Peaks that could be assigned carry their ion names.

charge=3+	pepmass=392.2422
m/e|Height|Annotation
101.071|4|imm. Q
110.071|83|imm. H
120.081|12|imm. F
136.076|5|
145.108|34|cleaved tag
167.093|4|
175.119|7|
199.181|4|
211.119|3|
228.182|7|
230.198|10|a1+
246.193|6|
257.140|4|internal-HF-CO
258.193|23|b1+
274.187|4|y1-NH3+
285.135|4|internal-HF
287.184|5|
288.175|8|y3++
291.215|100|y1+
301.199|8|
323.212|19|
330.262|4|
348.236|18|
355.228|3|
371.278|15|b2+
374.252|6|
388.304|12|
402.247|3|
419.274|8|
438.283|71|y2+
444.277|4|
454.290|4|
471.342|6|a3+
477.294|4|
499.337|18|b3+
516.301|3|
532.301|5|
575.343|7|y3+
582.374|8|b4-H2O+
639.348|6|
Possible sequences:
* (+144.10)-LLQTHFK(+144.10) [confident]
PTMs: an iTRAQ 4-plex tag on the N-terminus and an iTRAQ 4-plex tag on K7
Theoretical neutral mass: 1173.7114 Da
Bond coverage: 6 of 6
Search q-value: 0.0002

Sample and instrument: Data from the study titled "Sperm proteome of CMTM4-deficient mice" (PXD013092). Sample source (organism): Mus musculus. Recorded for this sample: material: sperm; itraq mix: Cmtm4 knockout and wild type. The peptides result from digestion with trypsin. Mass spectrometer: Q Exactive.